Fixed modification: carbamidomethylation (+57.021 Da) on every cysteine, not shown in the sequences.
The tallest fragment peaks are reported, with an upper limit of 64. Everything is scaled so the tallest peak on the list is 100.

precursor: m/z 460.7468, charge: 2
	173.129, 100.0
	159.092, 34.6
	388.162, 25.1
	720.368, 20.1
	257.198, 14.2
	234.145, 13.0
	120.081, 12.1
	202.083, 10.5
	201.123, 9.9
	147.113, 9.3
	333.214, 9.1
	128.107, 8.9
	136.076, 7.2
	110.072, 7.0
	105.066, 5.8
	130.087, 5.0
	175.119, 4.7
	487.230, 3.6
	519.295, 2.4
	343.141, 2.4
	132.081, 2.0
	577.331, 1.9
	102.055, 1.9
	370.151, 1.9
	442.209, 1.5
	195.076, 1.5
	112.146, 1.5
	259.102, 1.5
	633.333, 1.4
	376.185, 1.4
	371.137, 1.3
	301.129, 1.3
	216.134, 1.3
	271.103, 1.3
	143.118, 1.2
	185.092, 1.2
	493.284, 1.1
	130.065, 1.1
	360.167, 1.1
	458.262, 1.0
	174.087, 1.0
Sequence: SISNWVSK [99%]
Elemental formula: C41H65N11O13
Precursor error: +2.9 ppm
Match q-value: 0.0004
Peak annotations:
	173.129, 100.0 a(2)
	159.092, 34.6 immonium W
	388.162, 25.1 internal-SNW
	720.368, 20.1 y(6)
	257.198, 14.2 unassigned
	234.145, 13.0 y(2)
	120.081, 12.1 unassigned
	202.083, 10.5 internal-SN
	201.123, 9.9 b(2)
	147.113, 9.3 y(1)
	333.214, 9.1 y(3)
	128.107, 8.9 unassigned
	136.076, 7.2 unassigned
	110.072, 7.0 unassigned
	105.066, 5.8 unassigned
	130.087, 5.0 y(1)-NH3
	175.119, 4.7 unassigned
	487.230, 3.6 internal-SNWV
	519.295, 2.4 y(4)
	343.141, 2.4 unassigned
	132.081, 2.0 unassigned
	577.331, 1.9 unassigned
	102.055, 1.9 unassigned
	370.151, 1.9 internal-SNW-H2O
	442.209, 1.5 unassigned
	195.076, 1.5 unassigned
	112.146, 1.5 unassigned
	259.102, 1.5 unassigned
	633.333, 1.4 y(5)
	376.185, 1.4 unassigned
	371.137, 1.3 unassigned
	301.129, 1.3 internal-NW
	216.134, 1.3 y(2)-H2O
	271.103, 1.3 unassigned
	143.118, 1.2 unassigned
	185.092, 1.2 unassigned
	493.284, 1.1 unassigned
	130.065, 1.1 unassigned
	360.167, 1.1 unassigned
	458.262, 1.0 unassigned
	174.087, 1.0 internal-SN-CO

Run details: Experimental condition: organism: Treponema pedis; material: cell pellet. Proteolysis: trypsin. Acquired on Q Exactive.